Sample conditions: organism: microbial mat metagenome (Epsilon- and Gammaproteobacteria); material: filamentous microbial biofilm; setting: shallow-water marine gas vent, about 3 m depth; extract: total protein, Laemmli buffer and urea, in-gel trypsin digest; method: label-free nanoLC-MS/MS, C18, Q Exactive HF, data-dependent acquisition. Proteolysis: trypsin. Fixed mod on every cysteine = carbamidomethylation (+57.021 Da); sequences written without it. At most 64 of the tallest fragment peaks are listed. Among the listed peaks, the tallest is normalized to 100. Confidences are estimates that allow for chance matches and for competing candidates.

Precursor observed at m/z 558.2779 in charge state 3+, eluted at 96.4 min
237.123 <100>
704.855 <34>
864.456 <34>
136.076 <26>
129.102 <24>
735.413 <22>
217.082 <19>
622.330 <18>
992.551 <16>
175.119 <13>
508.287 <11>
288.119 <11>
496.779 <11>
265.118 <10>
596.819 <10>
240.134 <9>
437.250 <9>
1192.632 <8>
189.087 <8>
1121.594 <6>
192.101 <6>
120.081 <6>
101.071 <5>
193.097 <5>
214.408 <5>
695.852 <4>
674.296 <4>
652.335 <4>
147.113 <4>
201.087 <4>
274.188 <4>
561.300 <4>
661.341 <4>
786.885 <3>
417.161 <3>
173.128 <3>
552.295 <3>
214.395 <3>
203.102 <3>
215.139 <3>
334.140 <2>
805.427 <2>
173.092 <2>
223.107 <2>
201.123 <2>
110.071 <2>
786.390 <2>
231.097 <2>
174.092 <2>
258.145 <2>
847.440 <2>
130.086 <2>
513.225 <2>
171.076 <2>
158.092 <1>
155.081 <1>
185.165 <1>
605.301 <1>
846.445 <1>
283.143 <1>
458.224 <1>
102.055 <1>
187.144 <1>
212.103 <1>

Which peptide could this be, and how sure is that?
* TYSQ[Deamidated]AEKELNAYVR: firm, 99%

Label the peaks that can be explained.
237.123 a2, 704.855 y12^2+, 864.456 y7, 136.076 imm Y, 735.413 y6, 217.082 internal-SQ[Deamidated], 622.330 y5, 992.551 y8, 175.119 y1, 508.287 y4, 288.119 internal-SQ[Deamidated]A, 496.779 y8^2+, 265.118 b2, 596.819 y10^2+, 240.134 internal-EK-H2O, 437.250 y3, 1192.632 y10, 189.087 internal-SQ[Deamidated]-CO, 1121.594 y9, 695.852 y12-H2O^2+, 652.335 y11-H2O^2+, 201.087 internal-Q[Deamidated]A, 274.188 y2, 561.300 y9^2+, 661.341 y11^2+, 786.885 y13^2+ M+1, 417.161 internal-SQ[Deamidated]AE, 552.295 y9-H2O^2+, 334.140 b3-H2O, 173.092 internal-Q[Deamidated]A-CO, 786.390 y13^2+, 258.145 internal-EK, 158.092 y1-NH3, 605.301 y5-NH3, 846.445 y7-H2O, 458.224 internal-Q[Deamidated]AEK, 102.055 imm E